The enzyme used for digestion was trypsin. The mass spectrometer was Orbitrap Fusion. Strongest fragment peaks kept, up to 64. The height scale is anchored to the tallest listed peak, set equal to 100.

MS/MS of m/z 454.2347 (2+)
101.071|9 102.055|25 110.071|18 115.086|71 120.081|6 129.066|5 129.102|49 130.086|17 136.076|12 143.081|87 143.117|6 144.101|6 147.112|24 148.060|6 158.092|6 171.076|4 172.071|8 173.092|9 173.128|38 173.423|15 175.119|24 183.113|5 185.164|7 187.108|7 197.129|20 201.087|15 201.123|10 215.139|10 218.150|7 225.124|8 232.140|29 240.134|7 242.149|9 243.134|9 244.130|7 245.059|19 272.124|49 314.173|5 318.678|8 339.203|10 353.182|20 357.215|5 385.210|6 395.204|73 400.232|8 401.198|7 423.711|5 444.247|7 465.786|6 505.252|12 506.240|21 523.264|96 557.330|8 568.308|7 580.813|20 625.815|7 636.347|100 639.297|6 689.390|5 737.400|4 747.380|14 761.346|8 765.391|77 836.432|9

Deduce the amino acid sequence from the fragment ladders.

With a charge of 2+, the precursor at m/z 454.2347 amounts to 906.455 Da as a neutral molecule.

The y ladder begins at 19.018 (water plus a proton) and is read from the C-terminus:
y1 175.119: +156.101 = R
y2 232.140: +57.021 = G
y3 395.204: +163.064 = Y
y4 523.264: +128.060 = Q
y5 636.347: +113.083 = L/I
y6 765.391: +129.044 = E
y7 836.432: +71.041 = A
Delta (MH+ - last y): 71.03 = A

Stepping through the b ions from the N-terminus, beginning from a proton (1.007):
b2 143.081: +142.074 = a mass that would fit A + A
b3 272.124: +129.043 = E
b4 385.210: +113.086 = L/I

It matches AAELQYGR, which is 906.456 Da by calculation. Telling L from I takes more than these masses.

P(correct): 99%
Ion assignments: 101.07 immonium Q, 102.06 immonium E, 115.09 a2, 136.08 immonium Y, 143.08 b2, 158.09 y1-NH3, 173.09 internal AE-CO, 175.12 y1, 201.09 internal AE, 215.14 internal EL-CO, 225.12 internal EL-H2O, 232.14 y2, 242.15 internal LQ, 243.13 internal EL, 244.13 a3, 272.12 b3, 314.17 internal AEL, 318.68 y5++, 357.22 a4, 385.21 b4, 395.20 y3, 505.25 y4-H2O, 506.24 y4-NH3, 523.26 y4, 636.35 y5, 747.38 y6-H2O, 765.39 y6, 836.43 y7